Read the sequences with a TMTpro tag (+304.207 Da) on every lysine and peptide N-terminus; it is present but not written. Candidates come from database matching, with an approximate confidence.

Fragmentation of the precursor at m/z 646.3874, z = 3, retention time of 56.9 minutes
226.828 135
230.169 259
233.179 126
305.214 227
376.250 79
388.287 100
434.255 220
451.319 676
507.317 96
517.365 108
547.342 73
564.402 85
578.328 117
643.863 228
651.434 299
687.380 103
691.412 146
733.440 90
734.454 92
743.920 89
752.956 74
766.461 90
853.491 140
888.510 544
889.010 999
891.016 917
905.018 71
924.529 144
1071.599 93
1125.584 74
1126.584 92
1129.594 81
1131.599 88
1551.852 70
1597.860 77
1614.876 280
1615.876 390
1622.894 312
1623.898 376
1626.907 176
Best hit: EKFGTDSLK (confidence 99%)
Modifications: only the fixed ones | Elemental formula: C69[13C]21H148N14[15N]6O25 | Calculated monoisotopic mass: 1936.1451 Da | Share of listed intensity explained: 28% | Species: Bdellovibrio bacteriovorus | Neutral mass: 1936.140 Da | Residues the ladder does not order: G4-T5
Assignments: tag ion at 305.214; b1 at 434.255; y1 at 451.319; b3 2+ at 507.317; y2 at 564.402; b6 2+ at 643.863; y3 at 651.434; b7 2+ at 687.380; b8 2+ at 743.920; y4 at 766.461; y6 at 924.529; y7 at 1071.599

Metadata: This one is from Bdellovibrio bacteriovorus HD100. Sample conditions: strain: HD100 and K-12 MG1655; material: cell pellet; genotype: wild type; medium: Ca/HEPES buffer. Proteins were cut into peptides with trypsin. Instrument of acquisition: Orbitrap Fusion Lumos.